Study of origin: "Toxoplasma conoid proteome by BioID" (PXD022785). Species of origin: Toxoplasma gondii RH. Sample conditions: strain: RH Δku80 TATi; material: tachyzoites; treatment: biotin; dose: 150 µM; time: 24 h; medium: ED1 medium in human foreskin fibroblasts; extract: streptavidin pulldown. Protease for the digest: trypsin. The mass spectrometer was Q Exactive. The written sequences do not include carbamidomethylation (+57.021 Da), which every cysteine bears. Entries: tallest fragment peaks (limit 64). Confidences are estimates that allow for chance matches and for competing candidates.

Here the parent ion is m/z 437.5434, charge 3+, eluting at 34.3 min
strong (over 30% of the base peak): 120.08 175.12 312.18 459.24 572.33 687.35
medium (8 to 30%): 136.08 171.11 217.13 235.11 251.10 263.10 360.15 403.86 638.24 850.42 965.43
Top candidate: TPFDYDLFHR
Match probability: 99%
Other possibilities: none found
Mods: none; Chemical formula: C62H83N15O17; Monoisotopic mass: 1309.6091 Da; Error: -0.6 ppm; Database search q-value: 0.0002; Order taken from the database: P2-F3
Fragment matches:
mz,ion
120.08,imm F
459.24,y3
175.12,y1
312.18,y2
687.35,y5
572.33,y4
171.11,a2
136.08,imm Y
850.42,y6
403.86,y9(3+)
638.24,int(PFDYD)
965.43,y7
360.15,int(PFD)
263.10,int(FD)
235.11,int(FD-CO)